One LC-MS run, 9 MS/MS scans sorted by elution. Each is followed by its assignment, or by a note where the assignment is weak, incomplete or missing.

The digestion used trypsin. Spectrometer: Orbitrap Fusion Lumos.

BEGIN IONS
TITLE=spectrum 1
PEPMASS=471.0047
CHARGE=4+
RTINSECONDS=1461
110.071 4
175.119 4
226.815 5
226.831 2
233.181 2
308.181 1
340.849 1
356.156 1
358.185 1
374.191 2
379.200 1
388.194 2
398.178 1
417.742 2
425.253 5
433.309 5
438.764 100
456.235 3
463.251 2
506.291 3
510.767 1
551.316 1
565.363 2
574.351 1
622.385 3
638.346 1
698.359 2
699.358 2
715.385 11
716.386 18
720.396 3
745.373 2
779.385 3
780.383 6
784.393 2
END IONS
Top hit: (tmtpro)-SGGHGGPGHGGPGGGK(tmtpro) (strong)
Precursor mass error: -0.1 ppm
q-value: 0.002
Protein: Uncharacterized protein (Bd2927, Q6MJ56)
Organism: Bdellovibrio bacteriovorus
Order not shown by the fragments: S1-G3, H4-G6, P7-G8, H9-G11, G14-K16
Peak identities: y3 565.363 | y4 622.385 | b3 506.291 | b6^2 379.200 | b8^2 456.235 | b11^3 388.194 | y1-18 433.309 | imm H 110.071

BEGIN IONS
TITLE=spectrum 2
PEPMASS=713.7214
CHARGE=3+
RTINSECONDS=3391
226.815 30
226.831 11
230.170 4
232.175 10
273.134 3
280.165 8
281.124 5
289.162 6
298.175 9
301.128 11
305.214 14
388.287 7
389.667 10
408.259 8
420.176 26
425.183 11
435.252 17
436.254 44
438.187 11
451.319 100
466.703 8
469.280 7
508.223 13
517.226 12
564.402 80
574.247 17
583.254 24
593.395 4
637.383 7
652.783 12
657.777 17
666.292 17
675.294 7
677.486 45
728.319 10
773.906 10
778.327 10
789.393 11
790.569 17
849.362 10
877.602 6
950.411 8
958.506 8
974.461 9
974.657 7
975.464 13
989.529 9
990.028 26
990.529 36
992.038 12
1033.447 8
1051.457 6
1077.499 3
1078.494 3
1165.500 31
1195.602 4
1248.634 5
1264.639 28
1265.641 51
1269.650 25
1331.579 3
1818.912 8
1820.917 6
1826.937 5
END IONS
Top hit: HYHPQDATTNPSLLLK(tmtpro) (very strong)
Precursor mass error: -1.0 ppm
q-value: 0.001
Order not shown by the fragments: H1-Y2, P4-D6
Peak identities: y1 451.319 | y2 564.402 | y3 677.486 | y4 790.569 | y5 877.602 | y6 974.657 | b2 301.128 | b3 438.187 | b6 778.327 | b6^2 389.667 | b7 849.362 | b7^2 425.183 | b8 950.411 | b9 1051.457 | b10 1165.500 | b10^2 583.254 | b12^2 675.294 | y9-17^2 637.383 | b3-18 420.176 | b4-18 517.226 | b8-18^2 466.703 | b9-18 1033.447 | b10-18^2 574.247 | b12-18 1331.579 | b12-18^2 666.292 | a2 273.134 | int PSL-18 280.165 | int PSL 298.175 | whole tag 305.214

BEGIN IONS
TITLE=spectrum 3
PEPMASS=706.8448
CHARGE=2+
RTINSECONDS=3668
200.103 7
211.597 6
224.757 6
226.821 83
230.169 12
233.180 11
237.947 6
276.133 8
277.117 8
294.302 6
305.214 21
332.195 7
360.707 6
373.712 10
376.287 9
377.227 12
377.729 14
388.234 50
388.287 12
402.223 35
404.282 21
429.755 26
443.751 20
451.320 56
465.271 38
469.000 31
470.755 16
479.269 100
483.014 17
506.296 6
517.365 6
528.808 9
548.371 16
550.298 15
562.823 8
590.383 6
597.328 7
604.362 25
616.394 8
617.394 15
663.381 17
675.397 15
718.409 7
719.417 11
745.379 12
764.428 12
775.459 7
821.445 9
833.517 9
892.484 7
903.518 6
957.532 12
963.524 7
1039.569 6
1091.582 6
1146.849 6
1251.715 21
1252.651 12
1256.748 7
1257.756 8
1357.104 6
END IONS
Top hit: (tmtpro)-NMITGAAQMDG (strong)
Precursor mass error: -0.7 ppm
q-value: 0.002
Protein: Elongation factor Tu (tuf, Q6MJ00)
Organism: Bdellovibrio bacteriovorus
Order not shown by the fragments: N1-M2, M9-G11
Peak identities: b2 550.298 | b3 663.381 | b4 764.428 | b5 821.445 | b6 892.484 | b7 963.524 | b8 1091.582 | whole tag 305.214

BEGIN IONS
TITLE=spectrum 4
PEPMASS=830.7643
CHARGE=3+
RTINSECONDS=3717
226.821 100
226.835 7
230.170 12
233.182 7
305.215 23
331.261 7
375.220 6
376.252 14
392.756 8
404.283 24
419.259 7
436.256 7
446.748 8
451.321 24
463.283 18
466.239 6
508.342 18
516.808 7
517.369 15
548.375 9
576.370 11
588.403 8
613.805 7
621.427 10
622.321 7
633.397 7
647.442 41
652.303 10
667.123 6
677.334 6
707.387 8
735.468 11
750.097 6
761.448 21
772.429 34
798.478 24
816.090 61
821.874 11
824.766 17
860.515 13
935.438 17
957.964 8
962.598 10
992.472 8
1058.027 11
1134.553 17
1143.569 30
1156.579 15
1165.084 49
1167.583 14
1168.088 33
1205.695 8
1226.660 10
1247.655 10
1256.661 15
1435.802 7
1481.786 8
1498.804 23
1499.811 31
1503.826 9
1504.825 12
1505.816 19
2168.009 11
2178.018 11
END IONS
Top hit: (tmtpro)-ASIGQVGNTDNENINLGK(tmtpro) + a calcium ion in place of two protons (+37.947 Da) (site open) (strong)
Protein: Large ribosomal subunit protein uL2 (rplB, Q6MJ17)
Organism: Bdellovibrio bacteriovorus
Peak identities: y1 451.321 | y2 508.342 | y3 621.427 | y4 735.468 | y6 962.598 | y8^2 622.321 | y15^2 957.964 | y17^2 1058.027 | b1 376.252 | b2 463.283 | b3 576.370 | b4 633.397 | b5 761.448 | b6 860.515 | b10 1247.655 | y8-17^2 613.805 | a3 548.375 | precursor-18^3 824.766 | whole tag 305.215

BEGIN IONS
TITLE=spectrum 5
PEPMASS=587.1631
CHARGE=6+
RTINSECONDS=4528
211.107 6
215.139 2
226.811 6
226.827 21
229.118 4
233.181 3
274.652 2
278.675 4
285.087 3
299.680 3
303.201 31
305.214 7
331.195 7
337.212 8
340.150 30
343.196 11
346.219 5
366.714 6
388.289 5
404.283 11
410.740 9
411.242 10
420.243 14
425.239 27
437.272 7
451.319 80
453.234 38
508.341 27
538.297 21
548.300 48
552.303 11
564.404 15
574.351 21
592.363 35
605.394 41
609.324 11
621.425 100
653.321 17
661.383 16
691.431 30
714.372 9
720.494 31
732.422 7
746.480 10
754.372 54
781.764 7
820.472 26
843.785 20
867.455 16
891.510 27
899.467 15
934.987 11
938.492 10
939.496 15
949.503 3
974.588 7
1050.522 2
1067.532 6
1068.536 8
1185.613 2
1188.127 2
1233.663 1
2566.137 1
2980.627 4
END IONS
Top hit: (tmtpro)-DQLAAIADGHK(tmtpro)DILSADADVVANPGK(tmtpro) isolated at M+1 (moderate); alternatively (tmtpro)-DQLAAIADGHK(tmtpro)DILSADADVVAN(deam)PGK(tmtpro) (very weak)
A deamidated peptide is hard to tell from a heavier isotope of the unmodified one.
Protein: Aconitate hydratase A (leuC, Q6MJJ3)
Organism: Bdellovibrio bacteriovorus
Peak identities, taking the likeliest candidate: y1 451.319 | y2 508.341 | y3 605.394 | y3^2 303.201 | b1 420.243 | b2 548.300 | b3 661.383 | b4 732.422 | b17^3 781.764 | b19^3 843.785 | whole tag 305.214

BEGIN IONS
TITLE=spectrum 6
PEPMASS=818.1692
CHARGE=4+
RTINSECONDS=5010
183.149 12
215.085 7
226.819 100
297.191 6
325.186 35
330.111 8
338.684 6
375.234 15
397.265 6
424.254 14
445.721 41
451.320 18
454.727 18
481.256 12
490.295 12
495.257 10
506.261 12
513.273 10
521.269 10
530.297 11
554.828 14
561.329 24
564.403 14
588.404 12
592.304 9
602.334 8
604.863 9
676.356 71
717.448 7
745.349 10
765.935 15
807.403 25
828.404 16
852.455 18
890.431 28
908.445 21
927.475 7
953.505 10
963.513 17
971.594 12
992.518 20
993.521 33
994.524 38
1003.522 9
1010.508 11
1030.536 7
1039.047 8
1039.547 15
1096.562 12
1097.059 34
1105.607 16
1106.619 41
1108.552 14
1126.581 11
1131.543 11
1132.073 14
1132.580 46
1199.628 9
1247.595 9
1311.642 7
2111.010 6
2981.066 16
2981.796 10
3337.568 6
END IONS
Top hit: (tmtpro)-GAGADMTVAN(deam)ATNK(tmtpro)EVYDFLATASSR (weak); alternatively (tmtpro)-GAGADMTVANATN(deam)K(tmtpro)EVYDFLATASSR (very weak)
These differ only in where the modification sits.
Peak identities, taking the likeliest candidate: y5 521.269 | y6 592.304 | y8 852.455 | y15^2 1003.522 | y16^2 1039.047 | y17^2 1096.562 | y18^2 1132.073 | y23^3 927.475 | b3 490.295 | b4 561.329 | b5 676.356 | b6 807.403 | b7 908.445 | y15-18^2 994.524 | y16-17^2 1030.536 | b7-18 890.431 | b11-17 1247.595 | y16^2 iso1 1039.547

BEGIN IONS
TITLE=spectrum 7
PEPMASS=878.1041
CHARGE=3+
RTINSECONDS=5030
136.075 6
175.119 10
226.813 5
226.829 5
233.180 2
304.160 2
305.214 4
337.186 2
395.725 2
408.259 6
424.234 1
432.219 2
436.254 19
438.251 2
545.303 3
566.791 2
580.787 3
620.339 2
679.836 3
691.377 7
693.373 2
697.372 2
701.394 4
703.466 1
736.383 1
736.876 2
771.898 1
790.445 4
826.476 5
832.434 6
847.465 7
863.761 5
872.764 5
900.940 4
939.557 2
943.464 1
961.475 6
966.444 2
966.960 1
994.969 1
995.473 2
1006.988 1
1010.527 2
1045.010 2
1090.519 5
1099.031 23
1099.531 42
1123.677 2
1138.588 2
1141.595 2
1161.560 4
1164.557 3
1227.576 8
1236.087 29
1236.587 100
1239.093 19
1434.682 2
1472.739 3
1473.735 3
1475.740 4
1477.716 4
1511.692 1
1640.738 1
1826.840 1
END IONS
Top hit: no confident match

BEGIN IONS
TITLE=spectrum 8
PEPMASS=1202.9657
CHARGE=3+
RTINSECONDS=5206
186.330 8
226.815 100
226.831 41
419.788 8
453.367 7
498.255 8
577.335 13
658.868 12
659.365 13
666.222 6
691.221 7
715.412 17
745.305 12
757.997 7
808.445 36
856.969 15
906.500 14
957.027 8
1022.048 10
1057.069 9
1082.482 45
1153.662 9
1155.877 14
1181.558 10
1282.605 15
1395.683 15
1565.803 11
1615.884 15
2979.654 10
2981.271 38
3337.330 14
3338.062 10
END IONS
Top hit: (tmtpro)-K(tmtpro)TAEDYLGEPVTEAVITVPAYFNDAQ(deam)R (weak); alternatively (tmtpro)-K(tmtpro)TAEDYLGEPVTEAVITVPAYFN(deam)DAQR (weak)
These differ only in where the modification sits.
Peak identities, taking the likeliest candidate: y9 1082.482 | y10 1181.558 | y11 1282.605 | y12 1395.683 | y14 1565.803 | b2^2 419.788 | b5 1153.662 | b5^2 577.335 | b6^2 658.868 | b7^2 715.412 | b9 1615.884 | b9^2 808.445 | b10^2 856.969 | b11^2 906.500 | b12^2 957.027 | b14^2 1057.069 | int PVTEA 498.255 | b6^2 iso1 659.365

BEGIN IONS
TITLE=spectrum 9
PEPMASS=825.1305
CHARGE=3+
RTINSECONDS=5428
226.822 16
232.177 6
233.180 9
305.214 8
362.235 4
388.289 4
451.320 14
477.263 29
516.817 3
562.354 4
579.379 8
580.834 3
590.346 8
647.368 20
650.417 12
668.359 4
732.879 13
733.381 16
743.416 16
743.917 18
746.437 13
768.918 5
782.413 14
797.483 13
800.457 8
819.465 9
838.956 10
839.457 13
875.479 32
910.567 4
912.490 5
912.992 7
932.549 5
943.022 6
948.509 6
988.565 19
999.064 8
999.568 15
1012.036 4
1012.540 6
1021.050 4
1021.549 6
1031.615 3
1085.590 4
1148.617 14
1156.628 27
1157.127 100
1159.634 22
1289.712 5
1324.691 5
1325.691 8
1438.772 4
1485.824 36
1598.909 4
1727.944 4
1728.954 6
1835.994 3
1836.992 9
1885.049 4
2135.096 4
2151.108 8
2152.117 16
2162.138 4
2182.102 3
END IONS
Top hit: unidentified